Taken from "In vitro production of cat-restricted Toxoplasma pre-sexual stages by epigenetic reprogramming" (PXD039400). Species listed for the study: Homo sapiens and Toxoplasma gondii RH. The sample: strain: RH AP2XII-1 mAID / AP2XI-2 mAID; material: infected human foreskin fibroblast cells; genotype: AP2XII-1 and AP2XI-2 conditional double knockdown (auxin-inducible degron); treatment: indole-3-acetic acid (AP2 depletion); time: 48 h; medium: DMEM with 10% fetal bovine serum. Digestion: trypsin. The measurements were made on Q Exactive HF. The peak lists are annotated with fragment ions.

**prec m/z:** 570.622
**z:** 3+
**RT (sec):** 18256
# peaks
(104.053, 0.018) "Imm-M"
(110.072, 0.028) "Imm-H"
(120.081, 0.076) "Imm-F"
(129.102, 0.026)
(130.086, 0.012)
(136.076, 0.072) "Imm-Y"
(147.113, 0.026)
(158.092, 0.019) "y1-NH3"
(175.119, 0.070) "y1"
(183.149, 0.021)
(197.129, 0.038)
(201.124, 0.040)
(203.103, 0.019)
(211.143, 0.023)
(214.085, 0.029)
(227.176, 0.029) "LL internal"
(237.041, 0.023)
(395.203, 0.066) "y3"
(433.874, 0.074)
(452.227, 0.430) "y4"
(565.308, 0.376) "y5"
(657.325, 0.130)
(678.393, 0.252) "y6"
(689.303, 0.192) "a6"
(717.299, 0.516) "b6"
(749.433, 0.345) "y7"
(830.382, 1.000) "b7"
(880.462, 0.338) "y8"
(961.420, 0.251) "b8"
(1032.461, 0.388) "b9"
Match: HFGPDYLMALLGGYR
Chance of being right: 99%
Other contenders: none found
Modified residues: none; Intensity explained: 91%; Backbone bonds with an ion: 8 of 14; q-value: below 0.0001; From protein: Cytochrome C1, putative (BN1205_005450, A0A125YTU4); Precursor neutral mass: 1708.844 Da; Residues the ladder does not order: H1-Y6, G13-Y14